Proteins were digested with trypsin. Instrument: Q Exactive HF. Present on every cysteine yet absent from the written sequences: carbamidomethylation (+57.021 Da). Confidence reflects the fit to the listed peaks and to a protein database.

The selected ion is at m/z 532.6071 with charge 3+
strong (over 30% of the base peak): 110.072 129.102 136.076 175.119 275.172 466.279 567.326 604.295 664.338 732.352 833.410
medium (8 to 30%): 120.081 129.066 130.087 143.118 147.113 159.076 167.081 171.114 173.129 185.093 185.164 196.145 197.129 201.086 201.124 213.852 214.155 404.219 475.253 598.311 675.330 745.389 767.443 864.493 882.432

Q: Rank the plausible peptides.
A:
1. DKVASYVTGAEAEGAK	90%

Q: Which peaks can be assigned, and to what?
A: internal GA = 129.066, y1-H2O = 129.102, y1-NH3 = 130.087, imm Y = 136.076, internal VA-CO = 143.118, y1 = 147.113, internal AS = 159.076, internal VA = 171.114, internal AE = 201.086, y2-NH3 = 201.124, y3 = 275.172, y4 = 404.219, y5 = 475.253, y6 = 604.295, b6 = 664.338, y7 = 675.330, y8 = 732.352, b7-H2O = 745.389, y9 = 833.410